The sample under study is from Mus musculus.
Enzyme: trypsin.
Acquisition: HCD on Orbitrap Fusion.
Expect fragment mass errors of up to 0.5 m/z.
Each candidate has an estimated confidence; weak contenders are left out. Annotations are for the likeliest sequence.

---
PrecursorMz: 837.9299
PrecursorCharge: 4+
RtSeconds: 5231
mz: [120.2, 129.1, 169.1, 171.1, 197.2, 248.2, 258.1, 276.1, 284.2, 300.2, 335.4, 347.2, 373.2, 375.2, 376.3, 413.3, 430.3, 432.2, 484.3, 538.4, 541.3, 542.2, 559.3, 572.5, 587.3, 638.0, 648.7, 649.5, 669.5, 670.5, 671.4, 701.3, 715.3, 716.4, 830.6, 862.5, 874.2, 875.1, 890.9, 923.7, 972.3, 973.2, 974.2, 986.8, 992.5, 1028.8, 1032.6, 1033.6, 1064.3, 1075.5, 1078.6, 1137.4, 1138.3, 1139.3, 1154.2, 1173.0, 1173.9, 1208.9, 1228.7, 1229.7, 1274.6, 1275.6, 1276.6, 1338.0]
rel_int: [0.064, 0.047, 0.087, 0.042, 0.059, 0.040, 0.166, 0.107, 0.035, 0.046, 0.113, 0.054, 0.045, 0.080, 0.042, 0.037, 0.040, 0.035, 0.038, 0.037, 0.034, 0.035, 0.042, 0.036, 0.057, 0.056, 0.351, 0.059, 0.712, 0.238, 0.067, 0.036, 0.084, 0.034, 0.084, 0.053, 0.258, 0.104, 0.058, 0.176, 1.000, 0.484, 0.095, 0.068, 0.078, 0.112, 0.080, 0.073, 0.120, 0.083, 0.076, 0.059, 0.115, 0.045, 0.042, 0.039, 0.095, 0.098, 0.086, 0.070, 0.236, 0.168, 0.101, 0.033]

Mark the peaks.
y5 572.5, y6 669.5, y6^2 335.4, y9 1032.6, y11 1228.7, y15^2 830.6, y17^2 923.7, y18^2 972.3, y18^3 648.7, y19^2 1028.8, y20^2 1064.3, y23^2 1208.9, b3 276.1, b4 375.2, b5 432.2, b11 1075.5, y1-H2O 129.1, b3-H2O 258.1, a4 347.2, y16^2 or b18^2 874.2, b25-H2O^2 or b25-NH3^2 1274.6, Imm-F 120.2, y6 M+1 670.5, y11 M+1 1229.7

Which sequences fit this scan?
1. GSMVGPFQEAAFALPVSGMDKPVFTDPPVKTK: 99%

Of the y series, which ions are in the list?
y5, y6, y9, y11, y15, y17, y18, y19, y20 and y23.